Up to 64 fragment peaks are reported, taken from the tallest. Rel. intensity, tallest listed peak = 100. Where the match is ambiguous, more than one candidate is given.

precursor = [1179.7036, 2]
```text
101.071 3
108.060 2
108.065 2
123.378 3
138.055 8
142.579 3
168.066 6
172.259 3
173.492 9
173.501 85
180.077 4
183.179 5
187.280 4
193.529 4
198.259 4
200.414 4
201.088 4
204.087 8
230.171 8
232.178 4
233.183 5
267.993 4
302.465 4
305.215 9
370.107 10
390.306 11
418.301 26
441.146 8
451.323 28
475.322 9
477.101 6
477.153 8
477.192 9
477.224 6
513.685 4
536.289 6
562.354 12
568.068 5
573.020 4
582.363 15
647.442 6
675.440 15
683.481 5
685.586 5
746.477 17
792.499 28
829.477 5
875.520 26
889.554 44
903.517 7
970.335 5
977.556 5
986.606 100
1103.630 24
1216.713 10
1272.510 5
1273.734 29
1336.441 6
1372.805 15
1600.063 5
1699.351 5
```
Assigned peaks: 201.088 int AE, 305.215 cleaved tag, 390.306 a1, 418.301 b1, 451.323 y1, 475.322 b2, 536.289 int PPPIM, 562.354 b3, 582.363 y2, 647.442 a4, 675.440 b4, 746.477 b5, 792.499 y4, 875.520 b6, 889.554 y5, 986.606 y6, 1103.630 b8, 1216.713 b9, 1273.734 b10, 1372.805 b11
Possible sequences:
* (+304.21)-LGSIAEIDLGVPPPIMK(+304.21) [0.99]
Mods: a TMTpro tag on the N-terminus and a TMTpro tag on K17; Molecular formula: C96[13C]14H186N20[15N]4O29S; Monoisotopic mass: 2357.3889 Da; Explained intensity: 60%; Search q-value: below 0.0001

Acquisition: The specimen is from Mus musculus. The digesting enzyme was trypsin. Data were collected with HCD fragmentation on Orbitrap Fusion.